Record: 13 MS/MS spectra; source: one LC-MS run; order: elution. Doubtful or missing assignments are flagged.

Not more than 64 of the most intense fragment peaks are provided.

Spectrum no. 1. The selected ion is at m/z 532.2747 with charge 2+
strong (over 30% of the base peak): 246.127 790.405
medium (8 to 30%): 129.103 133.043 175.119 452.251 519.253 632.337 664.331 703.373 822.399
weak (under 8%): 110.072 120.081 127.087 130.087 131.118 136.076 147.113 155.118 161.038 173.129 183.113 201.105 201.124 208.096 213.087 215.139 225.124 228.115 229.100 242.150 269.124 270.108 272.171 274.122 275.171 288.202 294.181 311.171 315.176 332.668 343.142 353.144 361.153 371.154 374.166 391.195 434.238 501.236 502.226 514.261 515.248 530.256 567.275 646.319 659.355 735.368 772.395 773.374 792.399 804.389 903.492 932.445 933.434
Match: LQSAPDGTFK
Posterior probability: 99%
Protein match: Congested-like trachea protein isoform X1 (552361, A0A7M7LMF0) | Protein positions: 229-238 | Neutral mass: 1062.535 Da
Annotated peaks: 664.33 -> y6, 822.40 -> y8, 129.10 -> y1-18, 452.25 -> y4, 147.11 -> y1, 242.15 -> b2, 735.37 -> y7, 130.09 -> y1-17, 225.12 -> b2-17, 646.32 -> y6-18, 120.08 -> imm F, 933.43 -> y9-17, 294.18 -> y2, 932.45 -> y9-18, 270.11 -> internal PDG, 804.39 -> y8-18, 567.28 -> y5, 434.24 -> y4-18, 311.17 -> b3-18, 371.15 -> internal SAPD, 332.67 -> y6(2+)
Another precursor seems to contribute: C(cam)LSALQSER/2 at m/z 532.26, with 175.12 -> y1, 274.12 -> b2, 361.15 -> b3, 391.20 -> y3, 519.25 -> y4, 632.34 -> y5, 703.37 -> y6, 790.41 -> y7, 903.49 -> y8

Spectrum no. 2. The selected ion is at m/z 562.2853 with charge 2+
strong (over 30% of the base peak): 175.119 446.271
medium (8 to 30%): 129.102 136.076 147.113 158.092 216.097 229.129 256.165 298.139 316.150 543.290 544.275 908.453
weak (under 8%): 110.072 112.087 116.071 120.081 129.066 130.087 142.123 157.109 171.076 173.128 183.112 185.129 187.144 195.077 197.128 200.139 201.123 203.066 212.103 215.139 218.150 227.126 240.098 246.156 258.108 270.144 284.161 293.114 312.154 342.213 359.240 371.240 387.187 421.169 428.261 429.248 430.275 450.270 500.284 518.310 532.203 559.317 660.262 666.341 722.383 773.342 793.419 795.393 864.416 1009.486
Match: TNLETDGFVK
Posterior probability: 90%
Neutral mass: 1122.556 Da
Annotated peaks: 129.10 -> y1-18, 216.10 -> b2, 147.11 -> y1, 666.34 -> y6, 120.08 -> imm F, 130.09 -> y1-17, 795.39 -> y7, 450.27 -> y4, 312.15 -> b3-17

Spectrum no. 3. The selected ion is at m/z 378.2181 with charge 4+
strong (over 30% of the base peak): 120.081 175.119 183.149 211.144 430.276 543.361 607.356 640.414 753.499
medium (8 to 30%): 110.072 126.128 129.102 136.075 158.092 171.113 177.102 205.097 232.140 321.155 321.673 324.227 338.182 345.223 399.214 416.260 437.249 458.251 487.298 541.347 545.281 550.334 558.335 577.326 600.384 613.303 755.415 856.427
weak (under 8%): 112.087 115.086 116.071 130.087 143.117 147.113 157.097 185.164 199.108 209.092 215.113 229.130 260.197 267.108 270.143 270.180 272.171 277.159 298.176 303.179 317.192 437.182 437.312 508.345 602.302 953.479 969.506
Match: IDKNNIRDPVIGR
Posterior probability: 90%
Protein match: Angiotensin-converting enzyme (LOC408536, A0A7M7IMZ9) | Protein positions: 111-123 | Neutral mass: 1508.843 Da
Annotated peaks: 175.12 -> y1, 345.22 -> y3, 158.09 -> y1-17, 232.14 -> y2, 541.35 -> y5, 577.33 -> y10(2+), 969.51 -> b8, 112.09 -> imm R-17, 215.11 -> y2-17

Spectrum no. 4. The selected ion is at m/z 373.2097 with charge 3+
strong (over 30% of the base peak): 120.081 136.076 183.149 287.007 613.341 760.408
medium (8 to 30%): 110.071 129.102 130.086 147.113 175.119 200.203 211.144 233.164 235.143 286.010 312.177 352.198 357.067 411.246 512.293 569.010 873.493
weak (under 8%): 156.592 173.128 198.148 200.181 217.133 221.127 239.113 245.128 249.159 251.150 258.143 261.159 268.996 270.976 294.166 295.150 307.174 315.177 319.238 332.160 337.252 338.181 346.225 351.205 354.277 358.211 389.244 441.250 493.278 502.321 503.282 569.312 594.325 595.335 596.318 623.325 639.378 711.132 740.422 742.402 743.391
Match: FPLFTTVHR
Posterior probability: 99%
Neutral mass: 1116.607 Da
Annotated peaks: 120.08 -> imm F, 613.34 -> y5, 760.41 -> y6, 183.15 -> internal PL-28, 175.12 -> y1, 512.29 -> y4, 312.18 -> y2, 110.07 -> imm H, 411.25 -> y3, 211.14 -> internal PL, 873.49 -> y7, 233.16 -> internal LF-28, 295.15 -> y2-17, 742.40 -> y6-18, 358.21 -> b3, 217.13 -> a2, 595.34 -> y5-18, 156.59 -> y2(2+), 338.18 -> internal TVH, 261.16 -> internal LF, 245.13 -> b2, 596.32 -> y5-17, 294.17 -> y2-18, 307.17 -> y5(2+)

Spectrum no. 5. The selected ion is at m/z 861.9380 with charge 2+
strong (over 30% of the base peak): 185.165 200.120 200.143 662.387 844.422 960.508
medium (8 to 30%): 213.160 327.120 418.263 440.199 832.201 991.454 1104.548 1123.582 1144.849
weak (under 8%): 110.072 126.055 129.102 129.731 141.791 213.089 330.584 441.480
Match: IVEGGGSYPSNPFLTGK
Posterior probability: 90%
Protein match: Collagen alpha-1(I) chain (LOC552446, A0A7M7R8S8) | Protein positions: 830-846 | Neutral mass: 1721.861 Da
Annotated peaks: 960.51 -> y9, 662.39 -> y6, 185.17 -> a2, 1123.58 -> y10, 213.16 -> b2, 418.26 -> y4, 129.10 -> y1-18

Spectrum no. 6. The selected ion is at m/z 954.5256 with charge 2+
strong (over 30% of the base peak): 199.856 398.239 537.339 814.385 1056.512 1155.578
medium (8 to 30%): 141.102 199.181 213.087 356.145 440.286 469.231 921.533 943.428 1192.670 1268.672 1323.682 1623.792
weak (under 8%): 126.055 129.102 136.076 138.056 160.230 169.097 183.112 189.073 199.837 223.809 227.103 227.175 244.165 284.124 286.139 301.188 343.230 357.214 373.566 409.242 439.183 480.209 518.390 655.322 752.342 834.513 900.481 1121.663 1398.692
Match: IIGDVSMATVSTPVPPPVK
Posterior probability: 90%
Protein match: Dynamin (LOC410923, A0A7M7L5J4) | Protein positions: 764-782 | Neutral mass: 1907.037 Da
Annotated peaks: 537.34 -> y5, 440.29 -> y4, 199.18 -> a2, 921.53 -> y9, 1192.67 -> y12, 1121.66 -> y11, 834.51 -> y8, 227.18 -> b2, 286.14 -> internal IGD, 129.10 -> y1-18, 343.23 -> y3
Another precursor seems to contribute: APDPEEIVLEGEETPGPK/2 at m/z 953.97, with 169.10 -> b2, 244.17 -> y2, 284.12 -> b3, 301.19 -> y3, 398.24 -> y4, 752.34 -> b7, 1268.67 -> y12

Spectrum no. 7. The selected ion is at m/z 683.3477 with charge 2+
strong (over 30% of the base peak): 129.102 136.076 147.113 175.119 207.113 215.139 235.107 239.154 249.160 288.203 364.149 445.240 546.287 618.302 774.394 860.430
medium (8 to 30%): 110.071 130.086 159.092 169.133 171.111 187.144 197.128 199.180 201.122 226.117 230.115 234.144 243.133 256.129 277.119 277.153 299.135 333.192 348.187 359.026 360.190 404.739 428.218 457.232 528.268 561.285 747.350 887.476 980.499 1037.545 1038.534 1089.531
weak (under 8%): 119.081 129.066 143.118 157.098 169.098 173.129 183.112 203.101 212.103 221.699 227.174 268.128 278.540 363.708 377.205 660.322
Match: YLTQLEGPMWK
Posterior probability: 99%
Protein match: Uncharacterized protein C05D11.1 isoform X1 (LOC411714, A0A7M7LR88) | Protein positions: 851-861 | Neutral mass: 1364.681 Da
Annotated peaks: 136.08 -> imm Y, 129.10 -> y1-18, 249.16 -> a2, 860.43 -> y7, 618.30 -> y5, 147.11 -> y1, 130.09 -> y1-17, 277.15 -> b2, 561.29 -> y4, 333.19 -> y2, 747.35 -> y6, 1089.53 -> y9, 159.09 -> imm W, 360.19 -> b3-18
Another precursor seems to contribute: SFEILLDTPNSK/2 at m/z 682.36, with 234.14 -> y2, 235.11 -> b2, 348.19 -> y3, 364.15 -> b3, 445.24 -> y4, 546.29 -> y5, 774.39 -> y7, 887.48 -> y8

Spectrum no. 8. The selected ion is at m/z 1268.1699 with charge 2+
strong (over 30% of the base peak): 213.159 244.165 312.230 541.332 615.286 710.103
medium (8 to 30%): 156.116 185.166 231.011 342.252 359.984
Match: VLVVGNPANTNALIC(cam)SHYAPSIPK
Posterior probability: 60%
Neutral mass: 2534.325 Da
Annotated peaks: 244.17 -> y2, 213.16 -> b2, 541.33 -> y5, 312.23 -> b3, 185.17 -> a2

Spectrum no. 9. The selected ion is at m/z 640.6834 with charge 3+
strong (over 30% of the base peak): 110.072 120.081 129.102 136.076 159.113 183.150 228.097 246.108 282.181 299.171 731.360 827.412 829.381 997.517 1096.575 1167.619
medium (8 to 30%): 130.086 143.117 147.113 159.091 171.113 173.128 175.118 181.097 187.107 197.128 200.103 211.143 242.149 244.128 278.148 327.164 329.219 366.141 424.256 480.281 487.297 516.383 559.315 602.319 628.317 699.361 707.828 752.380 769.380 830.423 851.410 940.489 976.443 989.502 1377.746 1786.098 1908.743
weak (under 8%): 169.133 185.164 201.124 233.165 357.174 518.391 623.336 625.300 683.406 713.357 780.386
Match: SGTVPTPLAVGLGAAC(cam)HIAK
Posterior probability: 99%
Protein match: cysteine desulfurase (410039, A0A7M7R4D9) | Protein positions: 284-303 | Neutral mass: 1919.028 Da
Annotated peaks: 997.52 -> y10, 228.10 -> b3-18, 827.41 -> y8, 129.10 -> y1-18, 1167.62 -> y12, 282.18 -> internal PLA, 110.07 -> imm H, 246.11 -> b3, 299.17 -> internal GLGA, 1096.58 -> y11, 147.11 -> y1, 200.10 -> internal GAA, 1377.75 -> y14, 130.09 -> y1-17, 327.16 -> b4-18, 699.36 -> y6, 628.32 -> y5, 940.49 -> y9, 242.15 -> internal LGA, 201.12 -> y2-17

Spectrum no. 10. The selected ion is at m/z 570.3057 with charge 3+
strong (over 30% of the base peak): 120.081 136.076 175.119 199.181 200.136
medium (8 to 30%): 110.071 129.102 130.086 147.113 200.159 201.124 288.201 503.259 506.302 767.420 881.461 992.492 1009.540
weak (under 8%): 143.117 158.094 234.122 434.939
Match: IITSDGIQNFNFALR
Posterior probability: 90%
Protein match: Proteasome subunit beta type-1 (411695, A0A7M7R821) | Protein positions: 220-234 | Neutral mass: 1707.895 Da
Annotated peaks: 120.08 -> imm F, 175.12 -> y1, 199.18 -> a2, 881.46 -> y7, 767.42 -> y6, 1009.54 -> y8, 992.49 -> y8-17, 506.30 -> y4, 503.26 -> internal IQNF, 288.20 -> y2, 158.09 -> y1-17

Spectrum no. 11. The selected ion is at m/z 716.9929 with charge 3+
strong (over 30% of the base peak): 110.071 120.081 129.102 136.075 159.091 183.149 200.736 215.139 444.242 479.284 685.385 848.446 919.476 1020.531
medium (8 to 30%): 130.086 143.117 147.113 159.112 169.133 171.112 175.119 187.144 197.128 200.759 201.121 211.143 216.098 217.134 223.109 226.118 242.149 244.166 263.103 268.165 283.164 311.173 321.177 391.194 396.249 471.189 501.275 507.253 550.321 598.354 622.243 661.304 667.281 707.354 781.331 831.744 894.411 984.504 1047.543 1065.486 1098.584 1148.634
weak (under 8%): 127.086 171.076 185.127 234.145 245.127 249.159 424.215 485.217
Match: FDGEVNSIETYLNC(cam)WSSK
Posterior probability: 90%
Protein match: GTP cyclohydrolase 1 (LOC552075, A0A7M7RCS3) | Protein positions: 158-175 | Neutral mass: 2147.957 Da
Annotated peaks: 136.08 -> imm Y, 120.08 -> imm F, 129.10 -> y1-18, 159.09 -> imm W, 781.33 -> y6, 147.11 -> y1, 894.41 -> y7, 130.09 -> y1-17, 667.28 -> y5, 263.10 -> b2, 321.18 -> y3, 507.25 -> y4, 234.15 -> y2, 245.13 -> y4-18(2+)

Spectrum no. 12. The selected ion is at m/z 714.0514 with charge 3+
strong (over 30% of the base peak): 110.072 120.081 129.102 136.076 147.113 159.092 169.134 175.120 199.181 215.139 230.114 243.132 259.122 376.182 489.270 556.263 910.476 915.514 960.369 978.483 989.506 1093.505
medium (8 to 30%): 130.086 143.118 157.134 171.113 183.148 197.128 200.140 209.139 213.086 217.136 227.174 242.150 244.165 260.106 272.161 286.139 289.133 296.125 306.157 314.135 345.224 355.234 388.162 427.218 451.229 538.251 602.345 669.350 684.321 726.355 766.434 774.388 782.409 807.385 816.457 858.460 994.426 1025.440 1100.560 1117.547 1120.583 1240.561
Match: ILQPSEIEIQMQQILNDK
Posterior probability: 99%
Protein match: carnitine O-palmitoyltransferase (LOC550695, A0A7M7KYL4) | Protein positions: 352-369 | Neutral mass: 2139.132 Da
Annotated peaks: 129.10 -> y1-18, 489.27 -> y4, 199.18 -> a2, 989.51 -> y8, 376.18 -> y3, 910.48 -> b8, 556.26 -> internal PSEIE, 147.11 -> y1, 314.14 -> internal PSE, 227.17 -> b2, 355.23 -> b3, 130.09 -> y1-17, 602.35 -> y5, 858.46 -> y7, 296.13 -> internal PSE-18, 427.22 -> internal PSEI, 1100.56 -> y9-17, 388.16 -> internal QMQ, 1117.55 -> y9

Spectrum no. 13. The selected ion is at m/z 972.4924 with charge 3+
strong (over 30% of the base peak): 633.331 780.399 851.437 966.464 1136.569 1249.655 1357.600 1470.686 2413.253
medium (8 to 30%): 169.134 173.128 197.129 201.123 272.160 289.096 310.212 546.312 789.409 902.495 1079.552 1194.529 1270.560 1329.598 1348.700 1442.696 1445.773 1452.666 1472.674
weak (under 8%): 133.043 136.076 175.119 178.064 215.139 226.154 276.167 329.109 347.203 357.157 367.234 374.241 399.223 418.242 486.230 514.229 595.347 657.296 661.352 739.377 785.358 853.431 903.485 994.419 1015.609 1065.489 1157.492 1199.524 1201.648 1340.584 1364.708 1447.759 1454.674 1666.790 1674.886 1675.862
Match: SLAADDLQNHEYLPVLGLDAFSQAATR
Posterior probability: 99%
Protein match: Aspartate aminotransferase (LOC727622, A0A7M7MV57) | Protein positions: 58-84 | Neutral mass: 2914.455 Da
Annotated peaks: 1136.57 -> y11, 966.46 -> y9, 1470.69 -> b13, 851.44 -> y8, 780.40 -> y7, 1357.60 -> b12, 1249.66 -> y12, 633.33 -> y6, 1445.77 -> y14, 169.13 -> internal PV-28, 197.13 -> internal PV, 173.13 -> a2, 201.12 -> b2, 1079.55 -> y10, 1329.60 -> a12, 310.21 -> internal LPV, 1452.67 -> b13-18, 272.16 -> b3, 1194.53 -> b11, 1442.70 -> a13, 175.12 -> y1, 418.24 -> y4, 276.17 -> y2, 595.35 -> internal PVLGLD, 347.20 -> y3, 136.08 -> imm Y, 367.23 -> internal PVLG, 399.22 -> internal LGLD, 1340.58 -> b12-17, 1065.49 -> b10

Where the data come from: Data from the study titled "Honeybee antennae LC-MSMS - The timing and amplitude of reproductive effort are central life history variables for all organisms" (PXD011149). The sample originates from Apis mellifera. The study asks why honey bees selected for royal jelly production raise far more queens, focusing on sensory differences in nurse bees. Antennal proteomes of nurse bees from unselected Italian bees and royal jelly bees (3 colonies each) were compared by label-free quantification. Digested with trypsin. The mass spectrometer used for acquisition was Q Exactive.